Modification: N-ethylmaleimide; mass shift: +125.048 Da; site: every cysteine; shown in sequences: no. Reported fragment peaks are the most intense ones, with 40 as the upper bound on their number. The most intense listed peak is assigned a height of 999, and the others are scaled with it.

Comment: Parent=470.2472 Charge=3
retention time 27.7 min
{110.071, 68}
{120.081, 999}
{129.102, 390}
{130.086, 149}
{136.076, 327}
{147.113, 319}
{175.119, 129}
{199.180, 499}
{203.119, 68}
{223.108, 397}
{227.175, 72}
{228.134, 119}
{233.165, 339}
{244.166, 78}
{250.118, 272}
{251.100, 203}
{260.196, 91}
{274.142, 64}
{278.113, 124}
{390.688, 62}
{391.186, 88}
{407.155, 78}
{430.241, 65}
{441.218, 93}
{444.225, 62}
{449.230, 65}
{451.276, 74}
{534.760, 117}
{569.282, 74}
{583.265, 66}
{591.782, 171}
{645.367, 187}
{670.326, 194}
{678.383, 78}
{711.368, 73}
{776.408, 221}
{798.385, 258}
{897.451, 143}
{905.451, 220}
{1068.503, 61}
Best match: LINYEMSKRPSA (prob. 99%)
PTMs: none | Calculated monoisotopic mass: 1407.7180 Da | Error: +1.2 ppm | Matched intensity: 30% | Bond coverage: 7 of 11 | Stretches of unproven order: S7-K8, P10-A12
Peak labels:
199.180 a2
136.076 immonium Y
776.408 y7
905.451 y8
645.367 y6
591.782 y10 2+
534.760 y9 2+
407.155 internal-NYE
227.175 b2
583.265 y10-NH3 2+
430.241 y4
274.142 y3
444.225 y8-H2O 2+
Apparently also in the isolation window: FLSYVQTQHER (3+, m/z 469.90): y1 175.119, y3 441.218, y4 569.282, y5 670.326, y6 798.385, y7 897.451

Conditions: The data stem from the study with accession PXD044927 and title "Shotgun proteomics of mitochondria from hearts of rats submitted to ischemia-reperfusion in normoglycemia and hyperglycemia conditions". Organism of origin: Rattus norvegicus. The sample: material: cardiac mitochondria; treatment: ex vivo ischemia-reperfusion; medium: hyperglycemic Krebs-Henseleit buffer. Protease used: trypsin. These spectra were measured on Q Exactive HF.